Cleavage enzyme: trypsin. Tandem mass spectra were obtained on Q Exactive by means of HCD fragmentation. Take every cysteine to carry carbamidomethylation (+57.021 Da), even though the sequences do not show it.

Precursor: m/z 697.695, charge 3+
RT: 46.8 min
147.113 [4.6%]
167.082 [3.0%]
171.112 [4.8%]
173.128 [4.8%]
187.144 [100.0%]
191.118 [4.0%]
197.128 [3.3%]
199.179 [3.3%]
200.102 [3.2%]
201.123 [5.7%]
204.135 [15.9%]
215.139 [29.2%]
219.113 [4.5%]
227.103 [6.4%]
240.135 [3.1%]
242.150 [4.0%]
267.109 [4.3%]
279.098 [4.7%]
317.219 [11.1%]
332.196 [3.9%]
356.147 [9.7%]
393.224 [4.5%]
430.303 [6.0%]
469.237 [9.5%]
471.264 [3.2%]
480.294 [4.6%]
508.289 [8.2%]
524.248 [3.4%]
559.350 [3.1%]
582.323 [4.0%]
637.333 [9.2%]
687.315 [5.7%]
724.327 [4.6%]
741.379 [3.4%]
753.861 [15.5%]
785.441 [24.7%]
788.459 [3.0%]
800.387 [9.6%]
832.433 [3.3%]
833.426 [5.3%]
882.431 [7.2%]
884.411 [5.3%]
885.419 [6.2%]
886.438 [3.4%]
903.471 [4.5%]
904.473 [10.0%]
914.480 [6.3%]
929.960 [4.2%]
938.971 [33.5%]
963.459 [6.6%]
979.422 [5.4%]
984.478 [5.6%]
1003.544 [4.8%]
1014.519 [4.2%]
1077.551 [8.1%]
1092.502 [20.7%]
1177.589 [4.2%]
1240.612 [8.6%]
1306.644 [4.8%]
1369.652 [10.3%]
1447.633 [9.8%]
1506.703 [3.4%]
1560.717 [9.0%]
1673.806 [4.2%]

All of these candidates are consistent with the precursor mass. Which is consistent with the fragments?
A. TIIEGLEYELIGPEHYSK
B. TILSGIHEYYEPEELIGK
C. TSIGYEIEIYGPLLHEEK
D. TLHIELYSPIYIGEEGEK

TILSGIHEYYEPEELIGK, candidate B.

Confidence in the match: very strong
Assignments: y1 +K 147.113, y2 +G 204.135, y3 +I 317.219, y4 +L 430.303, y5 +E 559.350, y7 +PE 785.441, y7^2 393.224, y8 +E 914.480, y9 +Y 1077.551, y10 +Y 1240.612, y11 +E 1369.652, y12 +H 1506.703, y12^2 753.861, y15^2 +SGI 882.431, y16^2 +L 938.971, b2 +TI 215.139, b9 1014.519, b10 +Y 1177.589, b11 +E 1306.644, y16-H2O^2 929.960, b2-H2O 197.128, a2 187.144, internal GI 171.112, internal LS-CO 173.128, internal LS 201.123, internal EP 227.103, internal HE 267.109, internal EPE 356.147